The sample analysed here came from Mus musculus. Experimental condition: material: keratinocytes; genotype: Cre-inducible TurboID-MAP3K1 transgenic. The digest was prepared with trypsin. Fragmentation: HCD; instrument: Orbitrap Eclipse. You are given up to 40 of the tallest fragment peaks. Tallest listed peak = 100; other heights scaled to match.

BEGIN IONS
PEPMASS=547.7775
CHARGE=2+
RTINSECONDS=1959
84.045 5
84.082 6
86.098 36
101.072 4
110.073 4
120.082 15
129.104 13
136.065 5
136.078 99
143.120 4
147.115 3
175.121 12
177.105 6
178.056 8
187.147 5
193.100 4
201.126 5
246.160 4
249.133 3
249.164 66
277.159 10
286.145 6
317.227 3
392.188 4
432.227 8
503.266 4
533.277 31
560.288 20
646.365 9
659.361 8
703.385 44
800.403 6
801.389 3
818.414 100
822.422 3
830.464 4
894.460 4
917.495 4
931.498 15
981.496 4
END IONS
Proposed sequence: YILNESEAR
Assignment confidence: 90%
Molecular formula: C47H75N13O17 | Precursor error: +0.1 ppm | Intensity explained: 60% | Cleavages seen: 4 of 8 | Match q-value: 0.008 | Protein match: Transcription factor IIIB 90 kDa subunit (Brf1, Q8CFK2) | Position in protein: 459-467 | Species: Mus musculus | Measured neutral mass: 1093.540 Da
Annotated peaks: 175.121 [y1], 246.160 [y2], 818.414 [y7], 931.498 [y8], 277.159 [b2], 800.403 [y7-H2O], 801.389 [y7-NH3], 249.164 [a2], 84.045 [E-H2O immonium], 86.098 [L/I immonium], 136.078 [Y immonium]